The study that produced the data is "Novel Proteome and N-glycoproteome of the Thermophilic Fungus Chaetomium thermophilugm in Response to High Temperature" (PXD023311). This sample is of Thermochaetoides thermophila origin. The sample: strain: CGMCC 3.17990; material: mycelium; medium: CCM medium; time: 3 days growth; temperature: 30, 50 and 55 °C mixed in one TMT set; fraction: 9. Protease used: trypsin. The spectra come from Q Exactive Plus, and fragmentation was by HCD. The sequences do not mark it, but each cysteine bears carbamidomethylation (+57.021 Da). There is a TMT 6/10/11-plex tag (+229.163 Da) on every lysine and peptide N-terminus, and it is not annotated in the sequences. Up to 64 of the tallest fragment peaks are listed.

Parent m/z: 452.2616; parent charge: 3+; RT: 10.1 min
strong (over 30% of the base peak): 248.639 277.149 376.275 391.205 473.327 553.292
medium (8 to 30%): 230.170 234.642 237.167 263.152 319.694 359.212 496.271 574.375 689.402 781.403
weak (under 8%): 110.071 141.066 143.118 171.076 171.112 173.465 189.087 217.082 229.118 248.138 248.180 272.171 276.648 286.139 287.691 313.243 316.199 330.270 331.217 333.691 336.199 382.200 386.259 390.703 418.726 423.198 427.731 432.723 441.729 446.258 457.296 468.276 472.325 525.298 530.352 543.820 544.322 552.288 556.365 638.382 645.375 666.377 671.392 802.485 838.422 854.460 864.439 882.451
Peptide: EHGLDTPK
Estimated probability: 99%
PTMs: only the fixed ones | Elemental formula: C54[13C]8H101N13[15N]2O18 | Monoisotopic mass: 1353.7658 Da | Intensity explained: 86% | Neutral mass: 1353.763 Da
Labelled peaks:
| m/z | ion |
|---|---|
| 376.275 | y1 +K |
| 473.327 | y2 +P |
| 237.167 | y2^2 |
| 574.375 | y3 +T |
| 287.691 | y3^2 |
| 689.402 | y4 +D |
| 802.485 | y5 +L |
| 359.212 | b1 +E |
| 496.271 | b2 +H |
| 248.639 | b2^2 |
| 553.292 | b3 +G |
| 277.149 | b3^2 |
| 666.377 | b4 +L |
| 333.691 | b4^2 |
| 781.403 | b5 +D |
| 391.205 | b5^2 |
| 882.451 | b6 +T |
| 441.729 | b6^2 |
| 556.365 | y3-18 |
| 671.392 | y4-18 |
| 336.199 | y4-18^2 |
| 382.200 | b5-18^2 |
| 864.439 | b6-18 |
| 432.723 | b6-18^2 |
| 331.217 | a1 |
| 468.276 | a2 |
| 525.298 | a3 |
| 638.382 | a4 |
| 854.460 | a6 |
| 446.258 | precursor-18^3 |
| 143.118 | internal GL-28 |
| 171.112 | internal GL |
| 189.087 | internal DT-28 |
| 217.082 | internal DT |
| 229.118 | internal LD |
| 286.139 | internal GLD |
| 423.198 | internal HGLD |
| 110.071 | imm. H |
| 230.170 | tag ion |